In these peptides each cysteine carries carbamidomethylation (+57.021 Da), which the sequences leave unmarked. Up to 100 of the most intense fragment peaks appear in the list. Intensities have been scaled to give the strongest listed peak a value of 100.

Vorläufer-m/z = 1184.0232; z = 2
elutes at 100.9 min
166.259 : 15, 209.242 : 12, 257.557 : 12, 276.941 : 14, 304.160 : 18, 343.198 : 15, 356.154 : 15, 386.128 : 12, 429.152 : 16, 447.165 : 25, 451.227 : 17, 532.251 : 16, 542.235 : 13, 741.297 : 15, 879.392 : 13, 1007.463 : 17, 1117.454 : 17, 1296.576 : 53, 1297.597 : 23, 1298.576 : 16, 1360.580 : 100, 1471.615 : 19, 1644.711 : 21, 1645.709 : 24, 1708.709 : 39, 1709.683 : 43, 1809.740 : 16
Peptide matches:
1. GCTGAIVGYQPFGGFNM[+15.9949]SGTDSK | 0.60
Explained peaks: 1360.58 (y13), 1296.58 (y13-CH4SO), 1708.71 (y16), 447.17 (b5), 1645.71 (y16-CH4SO M+1), 1644.71 (y16-CH4SO), 1471.62 (y14-NH3), 1007.46 (b10), 429.15 (b5-H2O), 343.20 (TGAI internal), 741.30 (y7), 879.39 (b9), 542.24 (b6-H2O)

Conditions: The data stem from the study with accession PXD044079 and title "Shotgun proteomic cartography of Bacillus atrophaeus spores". Source organism: Bacillus atrophaeus ATCC 9372. Experimental condition: strain: ATCC 9372; material: spores; extract: SDS-PAGE single band, trypsin digest. The protease here was trypsin. The spectra were recorded on Q Exactive HF.